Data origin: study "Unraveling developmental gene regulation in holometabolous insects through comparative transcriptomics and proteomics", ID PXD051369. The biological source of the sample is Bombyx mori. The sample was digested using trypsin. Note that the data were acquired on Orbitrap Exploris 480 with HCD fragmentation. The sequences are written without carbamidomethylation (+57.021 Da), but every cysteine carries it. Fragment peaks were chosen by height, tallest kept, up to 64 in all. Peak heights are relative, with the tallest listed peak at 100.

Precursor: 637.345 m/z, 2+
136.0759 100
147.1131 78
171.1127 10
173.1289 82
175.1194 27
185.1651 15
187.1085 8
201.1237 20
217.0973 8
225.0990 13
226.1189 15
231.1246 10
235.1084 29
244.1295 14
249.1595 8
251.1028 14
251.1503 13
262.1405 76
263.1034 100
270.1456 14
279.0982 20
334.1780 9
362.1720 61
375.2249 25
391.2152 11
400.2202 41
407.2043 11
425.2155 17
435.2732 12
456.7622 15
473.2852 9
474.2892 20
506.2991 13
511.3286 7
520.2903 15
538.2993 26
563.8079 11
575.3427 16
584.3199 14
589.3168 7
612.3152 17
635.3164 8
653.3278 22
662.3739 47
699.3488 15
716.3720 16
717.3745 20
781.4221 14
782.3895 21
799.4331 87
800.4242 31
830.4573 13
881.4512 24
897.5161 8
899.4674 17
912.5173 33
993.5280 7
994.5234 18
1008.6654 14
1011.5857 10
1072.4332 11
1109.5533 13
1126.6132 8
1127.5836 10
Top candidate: FDVIHSTVIDK [confident]
Molecular formula: C58H92N14O18 | Theoretical neutral mass: 1272.6714 Da | Explained intensity: 65% | Protein: Uncharacterized protein (A0A8R1WKH8) | Organism: Bombyx mori | Observed mass: 1272.675 Da | Order not fixed by the main ion series: none
Fragment annotation:
  147.1131 y1
  262.1405 y2
  375.2249 y3
  474.2892 y4
  575.3427 y5
  662.3739 y6
  799.4331 y7
  400.2202 y7++
  912.5173 y8
  456.7622 y8++
  1011.5857 y9
  506.2991 y9++
  1126.6132 y10
  563.8079 y10++
  263.1034 b2
  362.1720 b3
  612.3152 b5
  699.3488 b6
  899.4674 b8
  1127.5836 b10
  244.1295 y2-H2O
  781.4221 y7-H2O
  391.2152 y7-H2O++
  782.3895 b7-H2O
  881.4512 b8-H2O
  235.1084 a2
  334.1780 a3
  584.3199 a5
  173.1289 internal-TV-CO
  201.1237 internal-TV
  225.0990 internal-HS
  251.1503 internal-IH
  425.2155 internal-HSTV